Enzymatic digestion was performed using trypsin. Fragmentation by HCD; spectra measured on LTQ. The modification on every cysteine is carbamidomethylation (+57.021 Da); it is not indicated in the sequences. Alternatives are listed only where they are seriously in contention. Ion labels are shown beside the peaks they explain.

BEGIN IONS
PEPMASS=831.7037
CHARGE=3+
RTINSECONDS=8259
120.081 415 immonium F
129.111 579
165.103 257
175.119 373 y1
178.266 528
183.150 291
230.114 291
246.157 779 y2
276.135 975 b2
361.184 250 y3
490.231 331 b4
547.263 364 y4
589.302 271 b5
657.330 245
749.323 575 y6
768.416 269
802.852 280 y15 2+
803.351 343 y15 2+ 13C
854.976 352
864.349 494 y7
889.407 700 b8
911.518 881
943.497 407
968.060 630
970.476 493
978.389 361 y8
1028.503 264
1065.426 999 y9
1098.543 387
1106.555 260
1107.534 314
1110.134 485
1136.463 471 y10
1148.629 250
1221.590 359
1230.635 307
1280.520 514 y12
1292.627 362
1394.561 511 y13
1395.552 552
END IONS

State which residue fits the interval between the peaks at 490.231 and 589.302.
Peak-to-peak difference 99.071; matches valine (V), residue mass 99.068.

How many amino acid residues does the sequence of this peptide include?
Length: 23 residues.

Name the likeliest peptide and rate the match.
FQVDVGDQPLNGSASNDSDWDAR
Reliability: 99%